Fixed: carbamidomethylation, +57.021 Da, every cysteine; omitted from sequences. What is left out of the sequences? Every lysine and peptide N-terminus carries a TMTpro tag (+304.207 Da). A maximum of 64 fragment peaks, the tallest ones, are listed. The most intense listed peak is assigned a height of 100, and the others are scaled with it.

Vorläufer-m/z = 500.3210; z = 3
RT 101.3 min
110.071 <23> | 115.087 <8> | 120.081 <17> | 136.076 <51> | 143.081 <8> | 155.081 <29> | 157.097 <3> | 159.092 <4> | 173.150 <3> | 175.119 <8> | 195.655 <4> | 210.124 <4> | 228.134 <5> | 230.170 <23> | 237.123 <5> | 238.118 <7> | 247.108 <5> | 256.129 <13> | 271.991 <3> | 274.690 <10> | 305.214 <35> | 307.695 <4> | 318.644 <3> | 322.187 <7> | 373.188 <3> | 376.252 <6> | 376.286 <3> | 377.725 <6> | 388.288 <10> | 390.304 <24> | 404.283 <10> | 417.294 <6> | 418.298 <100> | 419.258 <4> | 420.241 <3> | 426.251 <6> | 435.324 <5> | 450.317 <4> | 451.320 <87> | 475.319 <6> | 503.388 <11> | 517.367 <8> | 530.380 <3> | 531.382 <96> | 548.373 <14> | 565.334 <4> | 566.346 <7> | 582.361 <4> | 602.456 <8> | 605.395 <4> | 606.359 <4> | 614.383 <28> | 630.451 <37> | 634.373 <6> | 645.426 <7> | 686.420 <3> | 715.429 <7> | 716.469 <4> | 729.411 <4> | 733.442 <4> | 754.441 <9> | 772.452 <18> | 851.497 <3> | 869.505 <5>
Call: LLVPGTYK
Posterior probability: 99%
Mods: only the fixed ones; Molecular formula: C59[13C]14H121N11[15N]4O17; Calculated monoisotopic mass: 1497.9416 Da; Precursor mass error: -0.3 ppm; Explained intensity: 68%; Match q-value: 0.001; Protein: Carboxypeptidase D (CPD, O75976); Residues: 834-841; Taxon: Homo sapiens; Precursor neutral mass: 1497.941 Da; Order taken from the database: none
Marked peaks: b1 (418.298); b2 (531.382); y1 (451.320); immonium Y (136.076); b3 (630.451); cleaved tag (305.214); PG internal (155.081); y2 (614.383); a1 (390.304); y4 (772.452); PGT internal (256.129); a2 (503.388); y4-18 (754.441); a3 (602.456); PGT-18 internal (238.118); y3 (715.429); y5-18^2 (426.251); y4-18^2 (377.725); y5 (869.505); y2^2 (307.695); y5-18 (851.497)

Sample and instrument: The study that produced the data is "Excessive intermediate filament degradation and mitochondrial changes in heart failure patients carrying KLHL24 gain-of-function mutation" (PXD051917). The sample analysed here came from Homo sapiens. The enzyme used for digestion was trypsin. Acquired on Orbitrap Exploris 480 with HCD.